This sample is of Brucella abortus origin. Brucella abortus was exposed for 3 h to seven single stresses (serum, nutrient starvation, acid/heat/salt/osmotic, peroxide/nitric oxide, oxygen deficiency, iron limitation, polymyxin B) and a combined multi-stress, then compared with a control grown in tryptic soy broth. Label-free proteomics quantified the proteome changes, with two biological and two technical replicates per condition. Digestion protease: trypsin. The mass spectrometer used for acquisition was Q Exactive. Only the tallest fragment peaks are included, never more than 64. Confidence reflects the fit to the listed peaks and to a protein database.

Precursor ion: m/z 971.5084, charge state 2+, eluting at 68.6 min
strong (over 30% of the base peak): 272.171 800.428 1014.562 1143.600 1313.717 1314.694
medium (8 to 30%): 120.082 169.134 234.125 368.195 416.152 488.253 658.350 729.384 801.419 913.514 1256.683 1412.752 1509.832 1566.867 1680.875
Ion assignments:
ion	m/z
y2+ +PR	272.17
y4+ +SE	488.25
y6+ +GL	658.35
y7+ +A	729.38
y8+ +A	800.43
y9+ +I	913.51
y10+ +T	1014.56
y11+ +E	1143.60
y12+ +I	1256.68
y13+ +G	1313.72
y14+ +V	1412.75
y15+ +P	1509.83
y16+ +G	1566.87
y18+ +GG	1680.88
b5-NH3+	416.15
a2+	234.13
F immonium	120.08
Proposed peptide: NFGGGPVGIETIAAGLSEPR, 99%
Molecular formula: C85H136N24O28; Theoretical neutral mass: 1940.9956 Da; Error: +3.4 ppm; Bonds covered: 14 of 19; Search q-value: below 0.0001; Protein match: Holliday junction branch migration complex subunit RuvB (ruvB, Q57BH8); Organism: Brucella abortus; Neutral mass: 1941.002 Da; Order not fixed by the main ion series: N1-F2, G15-L16, S17-E18, P19-R20